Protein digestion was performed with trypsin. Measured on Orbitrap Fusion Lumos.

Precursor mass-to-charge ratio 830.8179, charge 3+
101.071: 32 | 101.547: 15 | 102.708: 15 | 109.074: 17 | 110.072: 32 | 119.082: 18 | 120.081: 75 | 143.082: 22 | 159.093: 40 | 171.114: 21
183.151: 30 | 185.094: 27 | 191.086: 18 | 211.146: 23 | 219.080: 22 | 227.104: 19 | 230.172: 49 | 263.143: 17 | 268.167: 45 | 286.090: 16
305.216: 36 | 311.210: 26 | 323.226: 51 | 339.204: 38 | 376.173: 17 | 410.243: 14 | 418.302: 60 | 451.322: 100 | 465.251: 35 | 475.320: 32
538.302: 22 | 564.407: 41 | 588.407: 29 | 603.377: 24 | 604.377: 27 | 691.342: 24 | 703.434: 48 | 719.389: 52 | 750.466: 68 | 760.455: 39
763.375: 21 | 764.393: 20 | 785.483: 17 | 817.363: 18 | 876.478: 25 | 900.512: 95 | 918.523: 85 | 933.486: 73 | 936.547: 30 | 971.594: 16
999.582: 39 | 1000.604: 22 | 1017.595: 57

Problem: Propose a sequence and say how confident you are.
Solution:
1) (+304.21)-LGLDGASVPLGAAQWGELK(+304.21) (near certain, 99%)

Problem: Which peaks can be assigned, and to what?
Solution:
| m/z | ion |
|---|---|
| 101.071 | Q immonium |
| 143.082 | AA internal |
| 159.093 | W immonium |
| 171.114 | GL internal |
| 183.151 | PL-CO internal |
| 211.146 | PL internal |
| 268.167 | PLG internal |
| 305.216 | intact tag |
| 339.204 | PLGA internal |
| 410.243 | PLGAA internal |
| 418.302 | b(1) |
| 451.322 | y(1) |
| 475.320 | b(2) |
| 538.302 | PLGAAQ internal |
| 564.407 | y(2) |
| 588.407 | b(3) |
| 703.434 | b(4) |
| 750.466 | y(4) |
| 760.455 | b(5) |
| 900.512 | b(7)-H2O |
| 918.523 | b(7) |
| 936.547 | y(5) |
| 999.582 | b(8)-H2O |
| 1017.595 | b(8) |

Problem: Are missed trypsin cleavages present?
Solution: Missed cleavages: none.

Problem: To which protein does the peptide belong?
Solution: Synaptotagmin-13 (Syt13, Q9EQT6), residues 260 to 278.

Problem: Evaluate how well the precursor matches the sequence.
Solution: Calculation gives m/z 830.8119, hence an error of +7.2 ppm.